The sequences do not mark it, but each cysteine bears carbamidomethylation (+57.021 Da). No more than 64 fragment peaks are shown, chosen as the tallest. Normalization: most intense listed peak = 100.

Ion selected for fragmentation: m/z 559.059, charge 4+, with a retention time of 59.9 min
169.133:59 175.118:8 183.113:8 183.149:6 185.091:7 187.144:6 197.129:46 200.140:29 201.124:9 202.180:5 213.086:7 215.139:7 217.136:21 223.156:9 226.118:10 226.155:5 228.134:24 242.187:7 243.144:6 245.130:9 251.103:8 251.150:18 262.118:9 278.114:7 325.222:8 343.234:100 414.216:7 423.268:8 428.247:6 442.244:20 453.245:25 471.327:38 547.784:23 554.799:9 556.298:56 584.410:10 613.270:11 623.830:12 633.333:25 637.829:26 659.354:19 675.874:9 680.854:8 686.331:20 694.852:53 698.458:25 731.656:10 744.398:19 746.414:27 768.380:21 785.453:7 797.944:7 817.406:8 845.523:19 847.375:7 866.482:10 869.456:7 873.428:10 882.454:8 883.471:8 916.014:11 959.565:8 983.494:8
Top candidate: KNLNYLHLDYNFNLKPVK (secure)
Mods: none
Calculated mass: 2232.2055 Da
Matched intensity: 77%
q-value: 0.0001
Organism: Mus musculus
Order not shown by the fragments: K1-N2, L3-Y5, L8-D9, P16-K18
Fragment assignments: 343.234 y3 | 471.327 y4 | 584.410 y5 | 698.458 y6 | 845.523 y7 | 423.268 y7++ | 959.565 y8 | 675.874 y11++ | 744.398 y12++ | 243.144 b2 | 633.333 b5 | 746.414 b6 | 883.471 b7 | 442.244 b7++ | 556.298 b9++ | 637.829 b10++ | 694.852 b11++ | 768.380 b12++ | 325.222 y3-H2O | 226.118 b2-NH3 | 453.245 b4-NH3 | 547.784 b9-NH3++ | 686.331 b11-NH3++ | 873.428 b14-NH3++ | 554.799 parent-NH3++++ | 169.133 int PV-CO | 197.129 int PV | 200.140 int NL-CO | 223.156 int LH-CO | 226.155 int KP | 228.134 int NL | 242.187 int LK | 251.150 int LH | 262.118 int NF | 278.114 int NY | 414.216 int YLH

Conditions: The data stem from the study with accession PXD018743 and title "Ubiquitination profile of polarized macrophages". Material from Mus musculus was analysed. The proteins were cleaved with trypsin. The mass spectrometer used was Q Exactive, with HCD as the fragmentation method.